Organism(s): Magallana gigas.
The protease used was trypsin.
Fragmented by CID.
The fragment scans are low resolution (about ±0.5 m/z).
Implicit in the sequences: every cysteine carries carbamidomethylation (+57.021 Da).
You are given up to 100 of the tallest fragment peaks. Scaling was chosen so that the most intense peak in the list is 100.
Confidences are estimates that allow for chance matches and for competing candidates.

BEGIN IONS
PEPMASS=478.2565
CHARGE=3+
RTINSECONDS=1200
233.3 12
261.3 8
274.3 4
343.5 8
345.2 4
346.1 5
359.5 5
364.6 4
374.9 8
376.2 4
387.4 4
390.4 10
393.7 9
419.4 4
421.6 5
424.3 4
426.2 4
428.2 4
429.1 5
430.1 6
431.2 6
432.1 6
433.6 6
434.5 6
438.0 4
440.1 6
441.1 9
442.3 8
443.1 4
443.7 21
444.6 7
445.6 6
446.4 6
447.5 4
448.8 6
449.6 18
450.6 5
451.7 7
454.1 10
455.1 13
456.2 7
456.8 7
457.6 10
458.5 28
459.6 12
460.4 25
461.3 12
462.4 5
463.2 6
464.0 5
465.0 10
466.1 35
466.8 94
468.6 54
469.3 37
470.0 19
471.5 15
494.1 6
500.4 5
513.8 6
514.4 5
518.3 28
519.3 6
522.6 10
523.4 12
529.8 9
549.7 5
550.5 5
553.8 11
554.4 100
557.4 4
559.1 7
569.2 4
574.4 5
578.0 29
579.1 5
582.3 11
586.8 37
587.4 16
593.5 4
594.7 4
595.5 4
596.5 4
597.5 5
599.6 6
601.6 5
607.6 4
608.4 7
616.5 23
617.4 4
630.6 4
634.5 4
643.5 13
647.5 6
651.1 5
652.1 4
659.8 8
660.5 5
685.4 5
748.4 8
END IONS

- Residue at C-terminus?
  Arginine (R)

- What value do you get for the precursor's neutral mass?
  Neutral mass: 1431.748 Da; formula: (m/z − 1.00728) × 3.

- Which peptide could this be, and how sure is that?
  FIKPAQTEQSQR - confident

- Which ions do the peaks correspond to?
  b4-NH3	469.3
y10(2+)	586.8
y4	518.3
b8(2+)	458.5
y11(2+)	643.5
b9(2+) or y9(2+)	522.6
y3	390.4
b7(2+)	393.7
y6(2+)	374.9
y6	748.4
y4 iso1	519.3
b6	685.4
b5	557.4

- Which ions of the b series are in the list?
  b5, b6, b7 and b8.

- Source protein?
  Acyl-coenzyme A oxidase (A0A8W8ND23), residues 646 to 657; it is shared, with other genes numbering 2.

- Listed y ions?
  y3, y4, y6, y10 and y11.